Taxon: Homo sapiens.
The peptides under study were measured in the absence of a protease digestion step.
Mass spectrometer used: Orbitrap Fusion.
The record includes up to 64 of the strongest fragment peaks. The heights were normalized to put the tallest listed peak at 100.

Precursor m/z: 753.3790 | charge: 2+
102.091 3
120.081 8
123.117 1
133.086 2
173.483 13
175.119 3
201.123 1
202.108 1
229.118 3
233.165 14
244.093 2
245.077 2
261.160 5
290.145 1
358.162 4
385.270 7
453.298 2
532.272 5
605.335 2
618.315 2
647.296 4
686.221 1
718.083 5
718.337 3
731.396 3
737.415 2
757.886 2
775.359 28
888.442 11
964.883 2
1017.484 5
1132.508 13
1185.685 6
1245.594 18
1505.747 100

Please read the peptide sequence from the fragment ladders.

The precursor is at m/z 753.3790, its charge is 2+, and its neutral mass is 1504.743 Da.

Take water plus a proton (19.018) as the start and read the y series from the C-terminus:
y1 175.119: +156.101 = R
y2 290.145: +115.026 = D
y4 532.272: +242.127 = a mass that would fit E + L/I, or K + N
y5 647.296: +115.024 = D
y6 718.337: +71.041 = A
y7 775.359: +57.022 = G
y8 888.442: +113.083 = L/I
y9 1017.484: +129.042 = E
y10 1132.508: +115.024 = D
y11 1245.594: +113.086 = L/I
From the final y ion to the whole peptide (MH+): 260.16 = a mass that would fit F + L/I

b series, reading in from the N-terminus, initial value a proton (1.007):
b2 261.160: +260.153 = a mass that would fit F + L/I
b? 618.315: +357.155 = a gap, not read here
b? 731.396: +113.081 = L/I

Sequence with mass gaps: [260.153]LDELGAD[242.127]DR. L is written for L/I.

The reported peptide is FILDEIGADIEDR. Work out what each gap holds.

260.153 Da is FI, whose residues add up to 260.152.
242.127 Da is IE, whose residues add up to 242.127.
Whole peptide: calculated 1504.741 Da, measured 1504.743.

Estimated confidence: high
Fragment ions: 120.081 (imm(F)); 175.119 (y1); 201.123 (LD-CO internal); 229.118 (LD internal); 233.165 (a2); 244.093 (GAD internal); 245.077 (DE internal); 261.160 (b2); 290.145 (y2); 358.162 (LDE internal); 532.272 (y4); 618.315 (b5); 647.296 (y5); 718.337 (y6); 731.396 (b6); 775.359 (y7); 888.442 (y8); 1017.484 (y9); 1132.508 (y10); 1245.594 (y11); 1505.747 (parent)